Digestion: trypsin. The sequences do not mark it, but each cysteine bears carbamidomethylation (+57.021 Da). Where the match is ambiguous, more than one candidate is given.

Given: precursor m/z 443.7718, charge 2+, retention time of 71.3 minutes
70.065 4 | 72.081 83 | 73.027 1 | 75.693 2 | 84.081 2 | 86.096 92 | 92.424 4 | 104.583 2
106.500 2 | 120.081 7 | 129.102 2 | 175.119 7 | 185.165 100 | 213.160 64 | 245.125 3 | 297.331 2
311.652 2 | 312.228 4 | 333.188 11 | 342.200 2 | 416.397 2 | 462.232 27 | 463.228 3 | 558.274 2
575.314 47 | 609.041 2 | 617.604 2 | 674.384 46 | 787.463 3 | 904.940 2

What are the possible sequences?
VLVIEASR (prob. 0.99)

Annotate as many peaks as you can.
72.08: imm. V, 86.10: imm. L/I, 175.12: y1, 185.17: a2, 213.16: b2, 245.13: y2-NH3, 312.23: b3, 333.19: y3, 342.20: internal VIE, 462.23: y4, 575.31: y5, 674.38: y6, 787.46: y7